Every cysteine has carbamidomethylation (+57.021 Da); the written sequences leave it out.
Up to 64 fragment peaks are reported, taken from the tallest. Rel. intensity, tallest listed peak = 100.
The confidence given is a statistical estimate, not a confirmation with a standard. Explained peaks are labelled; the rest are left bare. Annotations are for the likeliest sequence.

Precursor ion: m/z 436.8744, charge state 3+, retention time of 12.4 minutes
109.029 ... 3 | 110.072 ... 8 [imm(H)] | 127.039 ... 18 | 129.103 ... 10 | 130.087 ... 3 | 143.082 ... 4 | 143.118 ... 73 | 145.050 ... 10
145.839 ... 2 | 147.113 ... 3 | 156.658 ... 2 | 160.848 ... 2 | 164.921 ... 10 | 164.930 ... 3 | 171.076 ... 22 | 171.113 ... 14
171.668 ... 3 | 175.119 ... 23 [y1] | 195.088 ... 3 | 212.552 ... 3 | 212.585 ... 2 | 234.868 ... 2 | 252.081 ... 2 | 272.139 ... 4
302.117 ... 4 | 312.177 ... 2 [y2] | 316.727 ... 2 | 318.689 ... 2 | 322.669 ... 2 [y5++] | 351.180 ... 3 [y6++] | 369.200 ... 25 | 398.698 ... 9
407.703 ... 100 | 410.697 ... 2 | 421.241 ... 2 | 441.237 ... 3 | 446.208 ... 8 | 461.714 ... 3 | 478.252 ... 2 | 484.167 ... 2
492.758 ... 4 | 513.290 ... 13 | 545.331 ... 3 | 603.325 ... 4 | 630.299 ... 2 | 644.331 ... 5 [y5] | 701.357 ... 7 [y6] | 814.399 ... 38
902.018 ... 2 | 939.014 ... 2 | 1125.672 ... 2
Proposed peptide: SSGQTFGFGQHR
Estimated probability: 50%
Close rivals: anything else - 50%

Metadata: The sample was taken from Homo sapiens. Conditions of this sample: material: brain microvessels; extract: tryptic peptides (FASP). For digestion, trypsin was used. Instrument: Q Exactive HF, HCD.